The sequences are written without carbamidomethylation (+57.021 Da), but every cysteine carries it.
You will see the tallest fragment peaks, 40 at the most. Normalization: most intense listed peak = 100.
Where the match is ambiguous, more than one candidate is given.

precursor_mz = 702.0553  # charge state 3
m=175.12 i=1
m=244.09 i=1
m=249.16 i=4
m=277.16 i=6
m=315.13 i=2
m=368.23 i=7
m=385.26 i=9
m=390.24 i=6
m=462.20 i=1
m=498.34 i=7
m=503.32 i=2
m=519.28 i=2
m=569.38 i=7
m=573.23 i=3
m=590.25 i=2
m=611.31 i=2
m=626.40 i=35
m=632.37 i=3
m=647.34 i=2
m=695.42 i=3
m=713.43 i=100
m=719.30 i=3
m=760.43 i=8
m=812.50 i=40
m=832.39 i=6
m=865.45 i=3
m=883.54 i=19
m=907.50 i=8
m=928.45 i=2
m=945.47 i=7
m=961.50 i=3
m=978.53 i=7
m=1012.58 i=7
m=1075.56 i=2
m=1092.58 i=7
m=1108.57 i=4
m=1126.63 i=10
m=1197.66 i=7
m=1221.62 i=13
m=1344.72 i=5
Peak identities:
175.12,y1
244.09,NE internal
249.16,a2
277.16,b2
315.13,ANE internal
368.23,y3-NH3
385.26,y3
390.24,b3
462.20,FANE internal
498.34,y4
503.32,b4
519.28,YLLE internal
569.38,y5
626.40,y6
632.37,b5
695.42,y7-H2O
713.43,y7
760.43,b6
812.50,y8
883.54,y9
907.50,b7
961.50,b8-NH3
978.53,b8
1012.58,y10
1075.56,b9-NH3
1092.58,b9
1126.63,y11
1197.66,y12
1221.62,b10
1344.72,y13
Top hit: LYLLEQFANEAVSGALPLR (prob. 99%)
Modified residues: none
Chemical formula: C97H154N24O28
Matched intensity: 91%
Bonds covered: 16 of 18
Measured neutral mass: 2103.144 Da
Order not fixed by the main ion series: L1-Y2, P17-L18

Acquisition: Organisms in this study: Homo sapiens and Toxoplasma gondii RH. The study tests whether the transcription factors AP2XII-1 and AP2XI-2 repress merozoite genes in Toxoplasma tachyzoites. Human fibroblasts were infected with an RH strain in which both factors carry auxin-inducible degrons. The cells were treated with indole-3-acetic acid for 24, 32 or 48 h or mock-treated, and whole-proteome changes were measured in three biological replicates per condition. Experimental condition: strain: RH AP2XII-1 mAID / AP2XI-2 mAID; material: infected human foreskin fibroblast cells; genotype: AP2XII-1 and AP2XI-2 conditional double knockdown (auxin-inducible degron); treatment: indole-3-acetic acid (AP2 depletion); time: 48 h; medium: DMEM with 10% fetal bovine serum. The proteins were cleaved with trypsin. The instrument was Q Exactive HF.